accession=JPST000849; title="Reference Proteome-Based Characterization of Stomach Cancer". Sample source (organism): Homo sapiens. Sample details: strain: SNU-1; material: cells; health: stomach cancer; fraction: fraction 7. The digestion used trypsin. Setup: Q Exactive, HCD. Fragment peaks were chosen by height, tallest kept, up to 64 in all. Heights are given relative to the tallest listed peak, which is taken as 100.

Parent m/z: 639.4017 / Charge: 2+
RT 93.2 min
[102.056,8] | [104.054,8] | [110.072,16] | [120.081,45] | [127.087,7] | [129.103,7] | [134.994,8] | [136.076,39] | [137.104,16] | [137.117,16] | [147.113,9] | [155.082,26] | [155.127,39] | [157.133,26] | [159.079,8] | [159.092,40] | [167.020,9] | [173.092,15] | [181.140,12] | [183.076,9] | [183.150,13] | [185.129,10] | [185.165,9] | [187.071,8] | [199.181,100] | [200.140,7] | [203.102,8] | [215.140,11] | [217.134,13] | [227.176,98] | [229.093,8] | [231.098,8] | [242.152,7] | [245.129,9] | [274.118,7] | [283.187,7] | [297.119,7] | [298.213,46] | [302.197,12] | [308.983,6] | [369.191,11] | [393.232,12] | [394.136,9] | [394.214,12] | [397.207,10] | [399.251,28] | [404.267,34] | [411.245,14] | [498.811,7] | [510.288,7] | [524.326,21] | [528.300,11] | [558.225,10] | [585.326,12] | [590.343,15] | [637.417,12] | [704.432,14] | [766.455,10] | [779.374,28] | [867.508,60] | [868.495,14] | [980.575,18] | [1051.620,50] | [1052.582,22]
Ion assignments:
- y1 +K(+8.01), 155.127
- y2 +Q, 283.187
- y3 +Q, 411.245
- y4 +L, 524.326
- y5 +L, 637.417
- y6 +E, 766.455
- y7 +T, 867.508
- y8 +I, 980.575
- y9 +A, 1051.620
- b2 +LL, 227.176
- b3 +A, 298.213
- y1-H2O, 137.117
- y3-H2O, 393.232
- y3-NH3, 394.214
- a2, 199.181
- internal LA-CO, 157.133
- internal LA, 185.129
- internal TE-CO, 203.102
- internal IT, 215.140
- internal TE, 231.098
- internal LQ, 242.152
- imm. E, 102.056
Possible identities:
#1 LLAITELLQQK(+8.01) - 99%
Modifications: a heavy SILAC label on K11; Calculated mass: 1276.7846 Da; Mass error: +3.3 ppm; Matched intensity: 50%; Bonds covered: 9 of 10; From protein: Ras GTPase-activating protein 1 (RASA1, P20936); Species: Homo sapiens